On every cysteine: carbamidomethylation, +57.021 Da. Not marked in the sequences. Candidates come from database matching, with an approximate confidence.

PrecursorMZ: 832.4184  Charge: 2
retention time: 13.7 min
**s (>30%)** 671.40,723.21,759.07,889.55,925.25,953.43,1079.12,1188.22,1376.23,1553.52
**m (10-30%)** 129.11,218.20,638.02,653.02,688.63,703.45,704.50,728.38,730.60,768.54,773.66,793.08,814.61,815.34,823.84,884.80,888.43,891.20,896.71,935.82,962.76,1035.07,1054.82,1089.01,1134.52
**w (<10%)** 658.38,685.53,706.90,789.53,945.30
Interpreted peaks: y1-H2O = 129.11, y2 = 218.20, b6-H2O = 728.38, y13++ = 768.54, y7 = 789.53, y10 = 1134.52
Proposed peptide: KNWTESEKNESLAK (prob. 90%)
Explained intensity: 11%
Bonds covered: 4 of 13
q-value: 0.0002
Protein match: ATP-dependent protease ATPase subunit HslU (hslU, P57116)
Position in protein: 141-154

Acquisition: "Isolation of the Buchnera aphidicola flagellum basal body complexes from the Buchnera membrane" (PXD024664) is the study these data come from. The sample is from Buchnera aphidicola str. APS (Acyrthosiphon pisum). Recorded for this sample: strain: APS (symbiont of Acyrthosiphon pisum); material: Buchnera cells isolated from pea aphids; host: Acyrthosiphon pisum line LSR1, 4th instar. Proteolysis was carried out with trypsin. Tandem mass spectra were obtained on Orbitrap Fusion. Low-resolution MS/MS; allow 0.5 m/z on fragment masses.